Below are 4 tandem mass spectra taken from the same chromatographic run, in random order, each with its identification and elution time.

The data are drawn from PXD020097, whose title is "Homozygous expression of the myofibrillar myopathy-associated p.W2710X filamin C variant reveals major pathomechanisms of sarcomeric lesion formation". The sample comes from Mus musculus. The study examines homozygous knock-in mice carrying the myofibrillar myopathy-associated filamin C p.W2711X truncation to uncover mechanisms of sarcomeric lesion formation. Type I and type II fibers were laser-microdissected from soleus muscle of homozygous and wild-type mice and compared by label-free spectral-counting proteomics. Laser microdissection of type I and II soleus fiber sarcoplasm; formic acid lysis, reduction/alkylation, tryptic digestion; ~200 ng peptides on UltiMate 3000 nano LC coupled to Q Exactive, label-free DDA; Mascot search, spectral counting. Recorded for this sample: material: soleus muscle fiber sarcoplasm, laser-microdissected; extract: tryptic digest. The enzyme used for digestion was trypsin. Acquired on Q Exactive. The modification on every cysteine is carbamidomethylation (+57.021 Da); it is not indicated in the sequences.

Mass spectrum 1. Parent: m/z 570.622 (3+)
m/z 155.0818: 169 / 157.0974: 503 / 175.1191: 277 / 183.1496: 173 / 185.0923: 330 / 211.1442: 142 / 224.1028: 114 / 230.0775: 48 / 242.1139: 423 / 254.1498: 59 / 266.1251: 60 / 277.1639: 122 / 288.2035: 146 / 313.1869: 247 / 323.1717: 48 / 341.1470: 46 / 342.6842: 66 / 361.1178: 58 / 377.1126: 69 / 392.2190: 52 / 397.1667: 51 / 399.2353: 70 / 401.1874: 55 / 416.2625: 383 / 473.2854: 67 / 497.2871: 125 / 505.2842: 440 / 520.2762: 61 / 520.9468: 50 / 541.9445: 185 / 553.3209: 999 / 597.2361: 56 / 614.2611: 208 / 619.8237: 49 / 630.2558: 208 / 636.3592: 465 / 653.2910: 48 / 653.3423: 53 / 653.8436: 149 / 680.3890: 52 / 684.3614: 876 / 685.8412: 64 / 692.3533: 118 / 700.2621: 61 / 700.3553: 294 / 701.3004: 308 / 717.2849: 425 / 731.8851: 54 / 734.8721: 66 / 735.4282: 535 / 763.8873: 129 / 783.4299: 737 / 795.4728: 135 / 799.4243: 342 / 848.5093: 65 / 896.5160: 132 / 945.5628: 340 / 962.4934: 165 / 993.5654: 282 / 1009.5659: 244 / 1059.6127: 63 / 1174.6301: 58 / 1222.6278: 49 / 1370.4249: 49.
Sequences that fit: {"SPGVM[+15.9949]DNPLVMHQLR": "99%"}
Ions assigned: 155.0818 (PG internal), 157.0974 (a2), 175.1191 (y1), 183.1496 (PL-CO internal), 185.0923 (b2), 211.1442 (PL internal), 224.1028 (b3-H2O), 230.0775 (DN internal), 242.1139 (b3), 254.1498 (PGV internal), 266.1251 (HQ internal), 277.1639 (y4^2+), 288.2035 (y2), 323.1717 (b4-H2O), 342.6842 (y5^2+), 377.1126 (M[+15.9949]DN internal), 392.2190 (y6^2+), 397.1667 (MHQ internal), 399.2353 (y3-NH3), 401.1874 (PGVM[+15.9949] internal), 416.2625 (y3), 497.2871 (y8^2+), 553.3209 (y4), 630.2558 (PGVM[+15.9949]DN internal), 653.2910 (b7-CH4SO), 684.3614 (y5), 700.2621 (b7-NH3), 717.2849 (b7), 734.8721 (y12^2+), 783.4299 (y6), 896.5160 (y7), 962.4934 (b10-CH4SO), 993.5654 (y8), 1222.6278 (y10)
tR = 55.8 min

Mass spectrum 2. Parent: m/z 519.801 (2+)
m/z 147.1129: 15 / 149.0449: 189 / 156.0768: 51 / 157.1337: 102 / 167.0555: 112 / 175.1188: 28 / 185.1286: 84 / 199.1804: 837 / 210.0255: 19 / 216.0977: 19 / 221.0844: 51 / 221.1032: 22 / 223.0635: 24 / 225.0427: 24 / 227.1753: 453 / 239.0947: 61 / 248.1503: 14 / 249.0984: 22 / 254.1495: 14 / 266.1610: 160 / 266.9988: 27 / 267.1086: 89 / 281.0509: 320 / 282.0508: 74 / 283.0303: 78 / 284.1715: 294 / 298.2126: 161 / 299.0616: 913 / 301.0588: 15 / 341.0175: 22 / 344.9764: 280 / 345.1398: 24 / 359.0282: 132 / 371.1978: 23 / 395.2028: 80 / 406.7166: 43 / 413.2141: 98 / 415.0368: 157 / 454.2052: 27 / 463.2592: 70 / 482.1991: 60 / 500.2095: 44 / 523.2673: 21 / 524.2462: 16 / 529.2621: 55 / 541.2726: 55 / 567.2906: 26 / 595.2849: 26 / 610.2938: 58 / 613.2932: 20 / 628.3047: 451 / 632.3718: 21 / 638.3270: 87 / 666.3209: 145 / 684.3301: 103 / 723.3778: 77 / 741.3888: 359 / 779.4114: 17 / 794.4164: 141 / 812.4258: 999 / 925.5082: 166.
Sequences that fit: {"LLALSQEHK": "99%"}
Ions assigned: 147.1129 (y1), 157.1337 (LA-CO internal), 185.1286 (LA internal), 199.1804 (a2), 216.0977 (SQ internal), 227.1753 (b2), 249.0984 (EH-H2O internal), 266.1610 (y2-H2O), 267.1086 (EH internal), 284.1715 (y2), 298.2126 (b3), 345.1398 (SQE internal), 371.1978 (y6^2+), 395.2028 (y3-H2O), 406.7166 (y7^2+), 413.2141 (y3), 463.2592 (y8^2+), 482.1991 (SQEH internal), 523.2673 (y4-H2O), 524.2462 (y4-NH3), 541.2726 (y4), 610.2938 (y5-H2O), 628.3047 (y5), 723.3778 (y6-H2O), 741.3888 (y6), 794.4164 (y7-H2O), 812.4258 (y7), 925.5082 (y8)
tR = 27.6 min

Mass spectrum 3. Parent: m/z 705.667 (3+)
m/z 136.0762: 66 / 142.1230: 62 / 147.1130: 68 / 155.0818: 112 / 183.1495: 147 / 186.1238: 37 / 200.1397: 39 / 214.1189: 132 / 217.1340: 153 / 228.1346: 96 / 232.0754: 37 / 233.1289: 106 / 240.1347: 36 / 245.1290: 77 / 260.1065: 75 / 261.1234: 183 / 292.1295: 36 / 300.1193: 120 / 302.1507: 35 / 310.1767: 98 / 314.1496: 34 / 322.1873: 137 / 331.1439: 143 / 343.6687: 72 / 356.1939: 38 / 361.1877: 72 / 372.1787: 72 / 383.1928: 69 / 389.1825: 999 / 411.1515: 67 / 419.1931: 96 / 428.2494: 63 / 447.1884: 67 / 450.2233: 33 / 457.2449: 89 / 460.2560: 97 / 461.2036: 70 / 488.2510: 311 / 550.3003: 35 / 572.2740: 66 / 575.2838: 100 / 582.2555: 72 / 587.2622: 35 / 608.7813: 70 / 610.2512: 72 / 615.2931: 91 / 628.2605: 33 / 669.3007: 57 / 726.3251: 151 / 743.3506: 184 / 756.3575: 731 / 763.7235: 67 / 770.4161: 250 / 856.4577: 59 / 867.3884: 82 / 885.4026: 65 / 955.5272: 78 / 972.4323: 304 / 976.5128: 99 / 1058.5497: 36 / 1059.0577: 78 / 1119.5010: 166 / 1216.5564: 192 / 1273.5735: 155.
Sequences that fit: {"VCAVNAAGVGPFSEPSDFYK": "99%"}
Ions assigned: 136.0762 (imm. Y), 147.1130 (y1), 214.1189 (GVG internal), 228.1346 (AGV internal), 260.1065 (b2), 300.1193 (PSD internal), 302.1507 (GPF internal), 310.1767 (y2), 331.1439 (b3), 356.1939 (AVNA internal), 389.1825 (GPFS internal), 447.1884 (PSDF internal), 457.2449 (y3), 461.2036 (PFSE internal), 572.2740 (y4), 608.7813 (y10^2+), 610.2512 (PSDFY internal), 615.2931 (b6), 669.3007 (b7-NH3), 726.3251 (b8-NH3), 743.3506 (b8), 756.3575 (y6), 867.3884 (y7-H2O), 885.4026 (y7), 972.4323 (y8), 1119.5010 (y9), 1216.5564 (y10), 1273.5735 (y11)
tR = 72.6 min

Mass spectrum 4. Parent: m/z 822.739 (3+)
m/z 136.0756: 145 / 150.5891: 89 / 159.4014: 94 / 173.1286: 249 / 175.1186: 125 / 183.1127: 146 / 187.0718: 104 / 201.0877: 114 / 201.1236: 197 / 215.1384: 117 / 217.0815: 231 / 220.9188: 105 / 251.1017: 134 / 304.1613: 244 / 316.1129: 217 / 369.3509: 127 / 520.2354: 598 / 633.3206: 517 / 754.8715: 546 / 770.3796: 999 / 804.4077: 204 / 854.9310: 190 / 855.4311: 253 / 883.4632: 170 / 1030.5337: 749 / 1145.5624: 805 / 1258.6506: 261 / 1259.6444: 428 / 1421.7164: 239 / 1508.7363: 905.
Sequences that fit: {"ISEGEELTVSYIDFLHLSEER": "99%"}
Ions assigned: 136.0756 (imm. Y), 173.1286 (a2), 175.1186 (y1), 183.1127 (b2-H2O), 187.0718 (EG internal), 201.1236 (b2), 215.1384 (LT internal), 217.0815 (SE internal), 251.1017 (SY internal), 304.1613 (y2), 316.1129 (EGE internal), 520.2354 (y4), 633.3206 (y5), 754.8715 (y12^2+), 770.3796 (y6), 804.4077 (y13^2+), 854.9310 (y14^2+), 855.4311 (y14^2+ isotope), 883.4632 (y7), 1030.5337 (y8), 1145.5624 (y9), 1258.6506 (y10), 1421.7164 (y11), 1508.7363 (y12)
tR = 90.6 min